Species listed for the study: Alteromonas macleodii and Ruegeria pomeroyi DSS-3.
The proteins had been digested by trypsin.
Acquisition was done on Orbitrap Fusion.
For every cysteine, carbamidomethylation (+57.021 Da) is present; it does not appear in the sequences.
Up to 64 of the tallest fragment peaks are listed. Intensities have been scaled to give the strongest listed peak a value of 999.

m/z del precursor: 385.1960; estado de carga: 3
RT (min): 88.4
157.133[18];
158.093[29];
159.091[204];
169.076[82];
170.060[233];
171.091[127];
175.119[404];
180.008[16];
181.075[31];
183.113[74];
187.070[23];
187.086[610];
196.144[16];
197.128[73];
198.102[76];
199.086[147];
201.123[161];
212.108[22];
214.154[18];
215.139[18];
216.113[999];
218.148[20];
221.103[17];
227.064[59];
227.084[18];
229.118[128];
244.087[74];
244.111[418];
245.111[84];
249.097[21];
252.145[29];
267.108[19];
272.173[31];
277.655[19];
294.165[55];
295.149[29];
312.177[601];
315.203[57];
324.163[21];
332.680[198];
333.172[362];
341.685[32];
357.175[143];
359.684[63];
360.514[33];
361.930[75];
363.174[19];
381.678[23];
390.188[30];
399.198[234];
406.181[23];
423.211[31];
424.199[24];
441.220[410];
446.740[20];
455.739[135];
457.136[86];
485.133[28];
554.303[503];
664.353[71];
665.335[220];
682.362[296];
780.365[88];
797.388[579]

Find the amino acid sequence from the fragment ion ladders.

Precursor at m/z 385.1960 and 3+, hence neutral mass 1152.566 Da.

Reading the y ions from the C-terminus, with water plus a proton (19.018) as the start:
y1 175.119: +156.101 = R
y2 312.177: +137.058 = H
y3 441.220: +129.043 = E
y4 554.303: +113.083 = L/I
y5 682.362: +128.059 = Q
y6 797.388: +115.026 = D
Spacing between the final y ion and MH+: 356.19 = a gap, not read here

Result: (356.19 Da)DQLEHR, incomplete where a mass is shown. I and L are not distinguished.

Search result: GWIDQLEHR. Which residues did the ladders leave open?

356.19: GWI, 356.185 by calculation
Total: 1152.568 Da calculated, 1152.566 Da from the precursor.

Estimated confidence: near certain
Fragment ions:
175.119 y1
312.177 y2
441.220 y3
554.303 y4
277.655 y4(2+)
682.362 y5
341.685 y5(2+)
797.388 y6
399.198 y6(2+)
455.739 y7(2+)
244.111 b2
158.093 y1-NH3
294.165 y2-H2O
295.149 y2-NH3
423.211 y3-H2O
212.108 y3-H2O(2+)
664.353 y5-H2O
665.335 y5-NH3
332.680 y5-H2O(2+)
333.172 y5-NH3(2+)
780.365 y6-NH3
390.188 y6-H2O(2+)
216.113 a2
201.123 int. ID-CO
229.118 int. ID
249.097 int. EH-H2O
267.108 int. EH
357.175 int. IDQ
159.091 W immonium